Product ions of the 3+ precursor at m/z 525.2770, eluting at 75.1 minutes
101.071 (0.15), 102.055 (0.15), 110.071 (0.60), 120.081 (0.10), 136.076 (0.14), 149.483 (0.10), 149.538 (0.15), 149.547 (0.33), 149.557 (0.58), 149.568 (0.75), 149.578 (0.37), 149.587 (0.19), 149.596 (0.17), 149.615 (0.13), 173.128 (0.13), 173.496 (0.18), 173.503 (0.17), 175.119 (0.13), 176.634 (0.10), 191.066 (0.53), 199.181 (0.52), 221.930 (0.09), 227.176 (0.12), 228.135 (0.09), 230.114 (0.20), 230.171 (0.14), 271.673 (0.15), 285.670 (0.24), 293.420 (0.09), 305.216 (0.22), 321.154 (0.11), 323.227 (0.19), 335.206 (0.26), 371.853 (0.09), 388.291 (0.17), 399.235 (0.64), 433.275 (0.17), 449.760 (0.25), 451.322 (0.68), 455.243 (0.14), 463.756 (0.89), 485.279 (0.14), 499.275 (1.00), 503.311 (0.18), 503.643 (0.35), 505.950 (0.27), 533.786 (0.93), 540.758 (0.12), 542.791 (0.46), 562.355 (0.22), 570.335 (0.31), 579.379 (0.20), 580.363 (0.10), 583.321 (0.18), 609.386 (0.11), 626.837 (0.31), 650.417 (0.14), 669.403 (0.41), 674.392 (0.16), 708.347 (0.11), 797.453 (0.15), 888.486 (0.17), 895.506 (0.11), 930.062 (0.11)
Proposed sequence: (tmtpro)-QHVQEASVSLGD
Est. probability: 99%
Modified residues: a TMTpro tag on the N-terminus
Formula: C60[13C]7H109N17[15N]2O24
Calculated monoisotopic mass: 1572.8068 Da
Precursor mass error: +1.5 ppm
Share of listed intensity explained: 46%
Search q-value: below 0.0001
Order not fixed by the main ion series: V8-L10, G11-D12
Interpreted peaks:
y2	191.066
b1	433.275
b2	570.335
b2^2+	285.670
b3	669.403
b3^2+	335.206
b4^2+	399.235
b5^2+	463.756
b6^2+	499.275
b7^2+	542.791
b5-NH3^2+	455.243
b7-H2O^2+	533.786
b8-H2O^2+	583.321
b9-H2O^2+	626.837
internal VQ	228.135
Imm-Q	101.071
Imm-E	102.055
Imm-H	110.071
tag ion	305.216

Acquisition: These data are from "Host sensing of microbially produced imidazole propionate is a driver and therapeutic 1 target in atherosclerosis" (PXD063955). Sampled organism(s): Mus musculus. Proteolytic enzyme: trypsin. MS/MS on Orbitrap Fusion, fragmentation by HCD.